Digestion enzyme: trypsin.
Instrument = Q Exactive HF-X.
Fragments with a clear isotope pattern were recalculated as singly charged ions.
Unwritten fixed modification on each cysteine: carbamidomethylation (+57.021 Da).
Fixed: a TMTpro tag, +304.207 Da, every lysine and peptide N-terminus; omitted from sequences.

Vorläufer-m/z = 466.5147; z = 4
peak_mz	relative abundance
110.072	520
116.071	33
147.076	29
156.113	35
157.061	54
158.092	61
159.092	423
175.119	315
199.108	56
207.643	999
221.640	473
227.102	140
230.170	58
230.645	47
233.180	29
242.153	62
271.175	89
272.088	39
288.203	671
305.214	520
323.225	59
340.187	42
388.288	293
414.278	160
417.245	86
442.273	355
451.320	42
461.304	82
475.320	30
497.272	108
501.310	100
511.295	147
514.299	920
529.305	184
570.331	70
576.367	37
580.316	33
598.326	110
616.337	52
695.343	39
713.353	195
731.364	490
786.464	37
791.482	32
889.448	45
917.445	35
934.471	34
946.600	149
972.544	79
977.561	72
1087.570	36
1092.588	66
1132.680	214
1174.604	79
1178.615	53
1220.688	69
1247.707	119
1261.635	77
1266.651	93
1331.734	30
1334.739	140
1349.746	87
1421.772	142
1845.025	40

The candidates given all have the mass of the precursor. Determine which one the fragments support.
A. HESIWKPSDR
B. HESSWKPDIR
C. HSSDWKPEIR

Answer: C (HSSDWKPEIR).

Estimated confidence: 99%
Peak assignments:
| m/z | ion |
|---|---|
| 110.07 | immonium H |
| 158.09 | y1-NH3 |
| 159.09 | immonium W |
| 175.12 | y1 |
| 199.11 | internal PE-CO |
| 221.64 | b1(2+) |
| 227.10 | internal PE |
| 271.18 | y2-NH3 |
| 288.20 | y2 |
| 305.21 | intact tag |
| 340.19 | internal PEI |
| 414.28 | a1 |
| 417.25 | y3 |
| 442.27 | b1 |
| 497.27 | y4-NH3 |
| 501.31 | a2 |
| 511.30 | b2-H2O |
| 514.30 | y4 |
| 529.31 | b2 |
| 598.33 | b3-H2O |
| 616.34 | b3 |
| 713.35 | b4-H2O |
| 731.36 | b4 |
| 889.45 | a5 |
| 917.45 | b5 |
| 946.60 | y5 |
| 1132.68 | y6 |
| 1247.71 | y7 |
| 1331.73 | b6-H2O |
| 1334.74 | y8 |
| 1349.75 | b6 |
| 1421.77 | y9 |